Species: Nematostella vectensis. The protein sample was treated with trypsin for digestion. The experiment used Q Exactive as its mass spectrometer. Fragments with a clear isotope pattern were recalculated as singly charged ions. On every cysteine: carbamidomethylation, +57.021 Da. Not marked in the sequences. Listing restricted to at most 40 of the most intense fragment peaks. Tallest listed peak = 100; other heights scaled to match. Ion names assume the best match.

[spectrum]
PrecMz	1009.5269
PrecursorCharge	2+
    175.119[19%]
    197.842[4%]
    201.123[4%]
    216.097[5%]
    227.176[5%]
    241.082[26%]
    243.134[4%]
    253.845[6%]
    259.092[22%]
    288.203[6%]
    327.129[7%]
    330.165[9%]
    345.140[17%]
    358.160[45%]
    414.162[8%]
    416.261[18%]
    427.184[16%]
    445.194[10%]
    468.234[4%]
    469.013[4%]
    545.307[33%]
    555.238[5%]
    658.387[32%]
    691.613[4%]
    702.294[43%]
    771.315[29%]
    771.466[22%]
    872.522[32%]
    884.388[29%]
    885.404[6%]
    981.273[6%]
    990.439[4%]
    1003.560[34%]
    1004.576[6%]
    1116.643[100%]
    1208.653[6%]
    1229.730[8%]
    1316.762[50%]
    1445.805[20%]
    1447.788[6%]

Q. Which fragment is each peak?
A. 175.119: y1 | 288.203: y2 | 416.261: y3 | 545.307: y4 | 658.387: y5 | 771.466: y6 | 872.522: y7 | 1003.560: y8 | 1116.643: y9 | 1229.730: y10 | 1316.762: y11 | 1445.805: y12 | 259.092: b2 | 358.160: b3 | 445.194: b4 | 702.294: b6 | 241.082: b2-H2O | 427.184: b4-H2O | 555.238: b5-H2O | 771.315: b7-H2O | 330.165: a3 | 201.123: int(SI) | 216.097: int(SQ) | 227.176: int(II) | 243.134: int(LE) | 327.129: int(SQE-H2O) | 345.140: int(SQE)

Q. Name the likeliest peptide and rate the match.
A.
1. [Acetyl]-SEVSQESIIMTLLEQIR - 99%